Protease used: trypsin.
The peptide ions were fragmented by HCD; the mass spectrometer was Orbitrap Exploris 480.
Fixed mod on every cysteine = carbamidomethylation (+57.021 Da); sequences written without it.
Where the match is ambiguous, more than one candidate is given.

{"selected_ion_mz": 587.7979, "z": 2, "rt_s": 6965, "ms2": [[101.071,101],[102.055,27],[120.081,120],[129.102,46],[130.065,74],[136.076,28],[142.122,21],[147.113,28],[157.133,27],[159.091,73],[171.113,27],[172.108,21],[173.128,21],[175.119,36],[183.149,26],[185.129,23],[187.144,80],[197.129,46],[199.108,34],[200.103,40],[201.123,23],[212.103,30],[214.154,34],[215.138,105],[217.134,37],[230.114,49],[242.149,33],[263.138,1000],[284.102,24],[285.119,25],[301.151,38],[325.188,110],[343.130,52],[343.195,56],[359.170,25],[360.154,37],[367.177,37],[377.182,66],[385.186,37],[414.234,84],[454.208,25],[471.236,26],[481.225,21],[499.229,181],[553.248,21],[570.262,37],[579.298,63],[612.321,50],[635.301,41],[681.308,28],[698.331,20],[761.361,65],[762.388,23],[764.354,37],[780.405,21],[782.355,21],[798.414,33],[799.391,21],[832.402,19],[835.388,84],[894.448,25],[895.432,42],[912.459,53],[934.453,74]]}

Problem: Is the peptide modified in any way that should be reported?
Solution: The answer is no.

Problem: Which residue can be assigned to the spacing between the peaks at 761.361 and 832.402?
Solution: The spacing comes out at 71.041. That corresponds to alanine (A), residue mass 71.037.

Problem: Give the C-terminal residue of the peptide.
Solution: Residue: phenylalanine (F).

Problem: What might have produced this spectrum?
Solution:
1. ITQAPTWNPF (confident, 99%)

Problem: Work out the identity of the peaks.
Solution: 101.071 imm(Q), 120.081 imm(F), 159.091 imm(W), 171.113 int. PT-CO, 172.108 int. QA-CO, 187.144 a2, 197.129 b2-H2O, 199.108 int. PT, 200.103 int. QA, 212.103 int. NP, 215.138 b2, 230.114 int. TQ, 263.138 y2, 301.151 int. TQA, 325.188 b3-H2O, 343.195 b3, 359.170 y3-H2O, 360.154 y3-NH3, 367.177 int. PTW-H2O, 377.182 y3, 385.186 int. PTW, 414.234 b4, 499.229 int. PTWN, 761.361 y6, 780.405 b7-H2O, 798.414 b7, 832.402 y7, 894.448 b8-H2O, 895.432 b8-NH3, 912.459 b8

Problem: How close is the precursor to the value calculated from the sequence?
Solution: Error -0.5 ppm vs. calculated m/z 587.7982.